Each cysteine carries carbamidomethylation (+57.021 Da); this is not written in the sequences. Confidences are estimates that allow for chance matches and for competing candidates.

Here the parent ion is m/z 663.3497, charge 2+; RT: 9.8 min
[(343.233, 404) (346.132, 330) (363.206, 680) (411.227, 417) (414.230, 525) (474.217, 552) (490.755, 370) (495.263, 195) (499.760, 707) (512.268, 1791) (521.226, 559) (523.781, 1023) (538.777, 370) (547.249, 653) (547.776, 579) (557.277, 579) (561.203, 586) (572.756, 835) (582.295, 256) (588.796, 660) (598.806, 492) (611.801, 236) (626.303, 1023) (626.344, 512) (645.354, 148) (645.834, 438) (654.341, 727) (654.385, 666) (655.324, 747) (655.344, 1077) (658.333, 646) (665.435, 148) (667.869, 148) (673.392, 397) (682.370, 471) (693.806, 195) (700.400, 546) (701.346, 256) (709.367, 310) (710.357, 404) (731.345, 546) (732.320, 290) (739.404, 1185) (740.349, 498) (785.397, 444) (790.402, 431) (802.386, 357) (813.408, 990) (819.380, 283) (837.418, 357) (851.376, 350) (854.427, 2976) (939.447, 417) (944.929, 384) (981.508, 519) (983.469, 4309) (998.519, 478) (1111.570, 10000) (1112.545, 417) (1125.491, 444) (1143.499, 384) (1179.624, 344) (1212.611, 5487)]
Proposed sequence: LTKEDINTTYK - confident
Monoisotopic mass: 1324.6874 Da
Precursor neutral mass: 1324.685 Da
Residues the ladder does not order: T9-K11
Peak identities: b3 (343.23); y3 (411.23); internal TKED (474.22); b9-H2O^2+ (499.76); y4 (512.27); y9-NH3^2+ (547.78); y5 (626.30); parent-H2O^2+ (654.34); b6-H2O (682.37); b6 (700.40); y6 (739.40); y7 (854.43); y8 (983.47); b9-H2O (998.52); y9 (1111.57); y10 (1212.61)

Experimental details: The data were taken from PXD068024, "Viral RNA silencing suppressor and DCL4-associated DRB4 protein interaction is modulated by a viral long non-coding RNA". Sample species: Nicotiana benthamiana. Experimental condition: material: leaf; treatment: TurboID-EYFP-p14 (bait); extract: streptavidin enrichment of biotinylated proteins; dose: 200 µM biotin; time: 40 h post-infiltration plus 6 h biotin; method: timsTOF Pro 2, DDA. The sample was digested using trypsin.